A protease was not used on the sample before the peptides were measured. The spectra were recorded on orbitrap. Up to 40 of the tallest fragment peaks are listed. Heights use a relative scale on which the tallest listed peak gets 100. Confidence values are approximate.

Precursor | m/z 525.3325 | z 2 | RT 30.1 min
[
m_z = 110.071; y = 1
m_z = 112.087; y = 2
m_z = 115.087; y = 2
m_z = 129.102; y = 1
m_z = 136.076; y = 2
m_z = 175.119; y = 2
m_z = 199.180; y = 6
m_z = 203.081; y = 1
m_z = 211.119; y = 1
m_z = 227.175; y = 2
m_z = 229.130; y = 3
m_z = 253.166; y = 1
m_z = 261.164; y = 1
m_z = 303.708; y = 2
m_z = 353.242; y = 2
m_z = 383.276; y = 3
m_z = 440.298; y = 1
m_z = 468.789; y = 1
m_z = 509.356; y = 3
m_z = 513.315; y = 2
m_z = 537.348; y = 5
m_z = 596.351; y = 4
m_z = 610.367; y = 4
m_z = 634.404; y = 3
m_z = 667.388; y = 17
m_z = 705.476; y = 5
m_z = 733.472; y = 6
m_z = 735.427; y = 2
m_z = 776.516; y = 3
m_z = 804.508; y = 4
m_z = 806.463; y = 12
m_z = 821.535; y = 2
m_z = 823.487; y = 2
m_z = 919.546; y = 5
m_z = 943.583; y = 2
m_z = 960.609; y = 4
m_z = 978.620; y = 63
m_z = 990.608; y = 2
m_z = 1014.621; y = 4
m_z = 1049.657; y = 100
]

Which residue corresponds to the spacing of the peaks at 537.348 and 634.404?
Delta = 97.056; match: proline (P) (residue mass 97.053).

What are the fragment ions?
y5: 513.32
y6: 610.37
y7: 667.39
y8: 823.49
y9++: 468.79
b2: 227.18
b3: 383.28
b4: 440.30
b5: 537.35
b6: 634.40
b7: 733.47
b8: 804.51
b9: 960.61
y2-NH3: 229.13
y8-NH3: 806.46
y9-NH3: 919.55
b9-NH3: 943.58
a2: 199.18
a5: 509.36
a7: 705.48
a8: 776.52
prec: 1049.66
Imm-R-NH3: 112.09

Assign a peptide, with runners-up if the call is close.
  LLRGPPVARA (very high, 99%)

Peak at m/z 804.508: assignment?
It is b8 at m/z 804.508: the first 8 residues (LLRGPPVA), charge 1+.

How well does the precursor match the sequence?
Calculation gives m/z 525.3326, hence an error of -0.1 ppm.

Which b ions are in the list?
b2, b3, b4, b5, b6, b7, b8 and b9.